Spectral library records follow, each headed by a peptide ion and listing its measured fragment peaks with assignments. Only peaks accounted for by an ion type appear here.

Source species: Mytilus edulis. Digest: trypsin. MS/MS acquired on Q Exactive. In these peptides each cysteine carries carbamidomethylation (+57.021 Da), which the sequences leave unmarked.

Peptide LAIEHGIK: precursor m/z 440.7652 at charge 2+
84.045	95	Imm-E-H2O
84.081	235	Imm-K-NH3
86.096	999	Imm-L/I
102.055	49	Imm-E
110.071	185	Imm-H
129.102	235	y1-H2O
130.086	112	y1-NH3
147.112	154	y1
157.133	213	a2
185.128	99	b2
195.088	36	int. HG
317.216	62	y3
348.704	39	y6++
384.224	34	y7++
437.212	51	int. IEHG
454.276	115	y4
565.305	37	y5-H2O
583.318	101	y5
621.334	45	b6
696.402	125	y6
767.438	120	y7
Reliability: confident

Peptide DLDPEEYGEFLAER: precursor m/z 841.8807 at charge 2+
120.081	407	Imm-F
136.076	507	Imm-Y
175.119	298	y1
199.107	326	int. PE-CO
201.123	803	a2
227.102	466	int. PE
229.118	366	b2
356.146	480	int. PEE
375.196	174	y3
488.282	117	y4
635.352	420	y5
670.313	320	y11++
821.414	893	y7
984.472	999	y8
1095.514	200	y9-H2O
1113.515	871	y9
1242.554	406	y10
1339.616	935	y11
Reliability: confident